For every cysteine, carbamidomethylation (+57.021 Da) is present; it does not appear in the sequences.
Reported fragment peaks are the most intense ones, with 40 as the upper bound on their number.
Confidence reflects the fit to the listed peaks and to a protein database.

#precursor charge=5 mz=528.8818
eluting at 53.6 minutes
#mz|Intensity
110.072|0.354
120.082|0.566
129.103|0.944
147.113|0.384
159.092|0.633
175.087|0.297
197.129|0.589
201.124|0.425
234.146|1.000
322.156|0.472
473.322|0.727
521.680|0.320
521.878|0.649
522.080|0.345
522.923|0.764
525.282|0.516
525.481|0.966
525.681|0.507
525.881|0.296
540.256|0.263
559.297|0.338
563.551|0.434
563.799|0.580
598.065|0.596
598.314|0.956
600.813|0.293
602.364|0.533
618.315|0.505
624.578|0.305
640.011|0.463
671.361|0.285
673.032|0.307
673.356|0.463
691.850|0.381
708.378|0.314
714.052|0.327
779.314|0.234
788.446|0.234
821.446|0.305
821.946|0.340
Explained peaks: y1+ +K = 147.113, y2+ +S = 234.146, y3++ +D = 175.087, y16+++ = 671.361, y18+++ +GA = 714.052, b17+++ = 673.032, y1-H2O+ = 129.103, b5-H2O+ = 540.256, precursor-H2O^5 = 525.282, precursor-NH3^5 = 525.481, Imm-H = 110.072, Imm-F = 120.082, precursor-NH3^5 M+1 = 525.681, precursor-NH3^5 M+2 = 525.881
Call: QIMQGAHSDFIVRLYRTFKDSK
Est. probability: 0.90
Mods: none
Formula: C118H186N34O33S
Precursor error: +3.2 ppm
Matched intensity: 37%
Backbone bonds with an ion: 6 of 21
Protein: cGMP-dependent protein kinase 1 (PRKG1, Q13976)
Location: 411-432
Species: Homo sapiens
Stretches of unproven order: Q1-Q4, G5-A6, H7-T17, F18-K19

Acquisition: Species sampled: Homo sapiens. Protein cleavage by trypsin. The method of fragmentation was HCD.